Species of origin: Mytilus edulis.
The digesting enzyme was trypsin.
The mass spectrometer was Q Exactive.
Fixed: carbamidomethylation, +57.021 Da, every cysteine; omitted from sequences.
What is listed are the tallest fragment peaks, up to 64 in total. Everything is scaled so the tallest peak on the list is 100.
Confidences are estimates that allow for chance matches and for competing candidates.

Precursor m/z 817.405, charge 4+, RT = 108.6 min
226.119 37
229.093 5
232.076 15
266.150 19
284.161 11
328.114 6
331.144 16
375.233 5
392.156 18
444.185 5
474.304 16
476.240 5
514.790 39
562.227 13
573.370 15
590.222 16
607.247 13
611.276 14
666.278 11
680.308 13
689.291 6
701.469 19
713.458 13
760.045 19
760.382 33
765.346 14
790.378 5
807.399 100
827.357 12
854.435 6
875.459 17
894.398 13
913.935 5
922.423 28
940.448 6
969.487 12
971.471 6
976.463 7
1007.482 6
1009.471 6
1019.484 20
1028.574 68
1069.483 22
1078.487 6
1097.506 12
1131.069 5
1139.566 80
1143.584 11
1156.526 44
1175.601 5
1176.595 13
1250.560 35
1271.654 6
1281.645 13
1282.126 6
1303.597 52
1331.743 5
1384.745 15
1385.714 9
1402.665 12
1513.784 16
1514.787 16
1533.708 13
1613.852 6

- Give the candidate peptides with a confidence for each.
  NTNNYVPSVPGWGMHVEIQDPDDKVVLSR
Confidence: 99%

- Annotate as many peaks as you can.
  * 266.15 = int. VPS-H2O
* 284.16 = int. VPS
* 328.11 = int. DPD
* 375.23 = y(3)
* 392.16 = int. NNY
* 444.19 = b(4)
* 474.30 = y(4)
* 514.79 = y(9)++
* 573.37 = y(5)
* 590.22 = b(5)-NH3
* 607.25 = b(5)
* 666.28 = int. PGWGMH
* 689.29 = b(6)-NH3
* 701.47 = y(6)
* 760.05 = y(20)+++
* 760.38 = y(20)+++ isotope
* 854.44 = y(23)+++
* 875.46 = y(15)++
* 969.49 = y(17)++
* 971.47 = b(9)-H2O
* 1028.57 = y(9)
* 1069.48 = b(10)-NH3
* 1131.07 = y(20)-NH3++
* 1139.57 = y(20)++
* 1143.58 = y(10)
* 1271.65 = y(11)
* 1384.75 = y(12)
* 1513.78 = y(13)
* 1514.79 = y(13) isotope

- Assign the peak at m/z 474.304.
  m/z: 474.304 | Ion: y(4) | Description: the last 4 residues (VLSR), charge 1+

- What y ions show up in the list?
  y3, y4, y5, y6, y9, y10, y11, y12, y13, y15, y17, y20 and y23.